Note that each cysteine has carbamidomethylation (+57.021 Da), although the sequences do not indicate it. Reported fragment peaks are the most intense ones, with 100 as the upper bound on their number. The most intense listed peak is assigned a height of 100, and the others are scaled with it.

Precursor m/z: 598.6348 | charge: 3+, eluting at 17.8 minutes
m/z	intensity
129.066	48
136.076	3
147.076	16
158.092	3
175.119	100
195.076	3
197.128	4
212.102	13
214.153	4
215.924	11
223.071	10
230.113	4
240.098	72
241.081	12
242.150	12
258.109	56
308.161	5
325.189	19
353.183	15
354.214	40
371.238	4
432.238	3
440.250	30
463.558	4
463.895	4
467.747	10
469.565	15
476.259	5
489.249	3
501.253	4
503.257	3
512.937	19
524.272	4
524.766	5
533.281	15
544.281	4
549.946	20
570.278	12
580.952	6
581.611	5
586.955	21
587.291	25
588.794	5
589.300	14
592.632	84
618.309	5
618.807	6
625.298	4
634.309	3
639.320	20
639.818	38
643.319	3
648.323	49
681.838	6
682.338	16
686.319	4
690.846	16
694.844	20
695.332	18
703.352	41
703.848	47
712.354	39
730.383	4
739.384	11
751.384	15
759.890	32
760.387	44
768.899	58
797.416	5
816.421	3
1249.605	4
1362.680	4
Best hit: EQIQTEADRATYGRR (probable, 90%)
PTMs: none
Formula: C73H120N26O27
Calculated monoisotopic mass: 1792.8816 Da
Precursor error: +0.5 ppm
Explained intensity: 63%
Backbone bonds with an ion: 6 of 14
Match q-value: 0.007
From protein: Band 7 domain-containing protein (FRAAL0512, Q0RTB4)
Protein positions: 187-201
Neutral mass: 1792.883 Da
Ion assignments: 136.076: Y immonium, 158.092: y1-17, 175.119: y1, 214.153: QI-28 internal, 230.113: a2, 240.098: b2-18, 241.081: b2-17, 242.150: QI internal, 258.109: b2, 353.183: b3-18, 440.250: y7^2, 489.249: y8-17^2, 512.937: y13^3, 524.272: y9-18^2, 524.766: y9-17^2, 533.281: y9^2, 588.794: y10-18^2, 592.632: precursor-18^3, 639.320: y11-18^2, 639.818: y11-17^2, 648.323: y11^2, 703.352: y12-18^2, 703.848: y12-17^2, 712.354: y12^2, 759.890: y13-18^2, 760.387: y13-17^2, 768.899: y13^2

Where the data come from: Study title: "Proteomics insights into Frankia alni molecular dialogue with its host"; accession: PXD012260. Sample source (organism): Frankia alni ACN14a. Recorded for this sample: strain: ACN14a. Proteolysis: trypsin. Recorded on Q Exactive.